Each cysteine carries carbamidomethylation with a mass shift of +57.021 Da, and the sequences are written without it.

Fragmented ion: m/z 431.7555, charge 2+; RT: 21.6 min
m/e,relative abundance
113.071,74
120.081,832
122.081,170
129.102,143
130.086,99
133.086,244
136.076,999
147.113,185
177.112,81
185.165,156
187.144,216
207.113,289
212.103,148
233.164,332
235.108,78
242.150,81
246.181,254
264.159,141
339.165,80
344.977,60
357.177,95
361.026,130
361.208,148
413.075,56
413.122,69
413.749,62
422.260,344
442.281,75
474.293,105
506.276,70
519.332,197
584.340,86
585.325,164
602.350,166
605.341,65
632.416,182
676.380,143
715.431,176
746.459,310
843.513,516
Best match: FLQIDVK, probability 99%
Elemental formula: C41H67N9O11; Monoisotopic mass: 861.4960 Da; Precursor error: +0.5 ppm; Matched intensity: 36%; Backbone bonds with an ion: 6 of 6; Measured neutral mass: 861.496 Da
Ions assigned: imm. F = 120.08; a2+ = 233.16; y2+ = 246.18; y1+ = 147.11; y6+ = 715.43; y5+ = 602.35; y5-NH3+ = 585.33; y3+ = 361.21; y1-H2O+ = 129.10; y4+ = 474.29; y1-NH3+ = 130.09; internal-QID = 357.18; y5-H2O+ = 584.34

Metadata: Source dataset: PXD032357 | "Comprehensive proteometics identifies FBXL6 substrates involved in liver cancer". In terms of species, the sample is from Mus musculus. Experimental condition: material: liver tissue; health: normal tissue. Digestion was done with trypsin. Instrument: Orbitrap Fusion (fragmentation by HCD).